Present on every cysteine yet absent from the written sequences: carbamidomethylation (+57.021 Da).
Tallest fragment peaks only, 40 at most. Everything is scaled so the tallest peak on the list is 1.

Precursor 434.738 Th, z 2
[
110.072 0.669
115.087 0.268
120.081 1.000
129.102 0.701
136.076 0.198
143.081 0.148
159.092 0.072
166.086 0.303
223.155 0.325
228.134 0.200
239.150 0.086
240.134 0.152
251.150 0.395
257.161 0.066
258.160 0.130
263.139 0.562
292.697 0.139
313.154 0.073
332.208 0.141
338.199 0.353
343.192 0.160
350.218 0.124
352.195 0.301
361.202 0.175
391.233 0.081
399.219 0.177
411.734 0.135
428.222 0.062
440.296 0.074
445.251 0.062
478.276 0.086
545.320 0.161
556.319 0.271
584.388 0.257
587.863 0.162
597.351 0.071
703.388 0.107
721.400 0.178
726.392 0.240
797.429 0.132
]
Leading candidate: AAERKFF 99%
Formula: C41H61N11O10 | Theoretical neutral mass: 867.4603 Da | Bond coverage: 6 of 6 | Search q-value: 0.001
Fragment annotation: 115.09 a2 | 120.08 imm. F | 143.08 b2 | 166.09 y1 | 313.15 y2 | 343.19 b6-H2O²⁺ | 352.20 b6²⁺ | 399.22 y6²⁺ | 428.22 b4 | 556.32 b5 | 597.35 y4 | 703.39 b6 | 726.39 y5 | 797.43 y6

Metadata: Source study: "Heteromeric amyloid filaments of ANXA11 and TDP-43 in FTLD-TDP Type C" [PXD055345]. The sample was obtained from Homo sapiens. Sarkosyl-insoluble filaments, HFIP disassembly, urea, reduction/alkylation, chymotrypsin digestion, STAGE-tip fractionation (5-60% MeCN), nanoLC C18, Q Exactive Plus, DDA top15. Conditions of this sample: material: prefrontal cortex, sarkosyl-insoluble filament extract; clinical group: FTLD-TDP type C; extract: sarkosyl-insoluble, chymotrypsin digest; fraction: 4. The peptides result from digestion with chymotrypsin. Acquisition details: instrument Q Exactive Plus, fragmentation HCD.